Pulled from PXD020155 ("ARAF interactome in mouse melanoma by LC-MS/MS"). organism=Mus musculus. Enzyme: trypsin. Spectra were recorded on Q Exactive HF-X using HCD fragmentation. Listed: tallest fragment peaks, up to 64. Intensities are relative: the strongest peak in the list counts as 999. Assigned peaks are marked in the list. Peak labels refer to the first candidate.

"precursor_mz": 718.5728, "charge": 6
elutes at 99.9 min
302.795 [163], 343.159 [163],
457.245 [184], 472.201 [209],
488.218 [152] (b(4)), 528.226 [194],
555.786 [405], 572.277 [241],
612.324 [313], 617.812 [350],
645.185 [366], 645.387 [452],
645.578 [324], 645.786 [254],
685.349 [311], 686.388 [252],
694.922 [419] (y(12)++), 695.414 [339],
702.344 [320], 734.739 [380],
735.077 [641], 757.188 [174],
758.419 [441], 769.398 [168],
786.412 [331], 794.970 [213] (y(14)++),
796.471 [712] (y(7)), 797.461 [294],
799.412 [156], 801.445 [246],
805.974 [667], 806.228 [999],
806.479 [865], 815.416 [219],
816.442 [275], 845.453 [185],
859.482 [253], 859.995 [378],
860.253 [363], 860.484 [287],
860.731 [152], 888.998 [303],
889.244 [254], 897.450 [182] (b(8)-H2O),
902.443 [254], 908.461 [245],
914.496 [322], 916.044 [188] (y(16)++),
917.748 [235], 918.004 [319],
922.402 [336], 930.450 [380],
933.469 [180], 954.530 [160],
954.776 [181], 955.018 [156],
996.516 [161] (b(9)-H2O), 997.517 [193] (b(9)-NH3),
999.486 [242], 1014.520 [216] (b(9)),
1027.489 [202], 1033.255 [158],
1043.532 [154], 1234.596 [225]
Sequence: QMEVKEGLVPVSEDPVAIKIAELLETVTLIHKPVSLQPR
Conf.: toss-up, 60%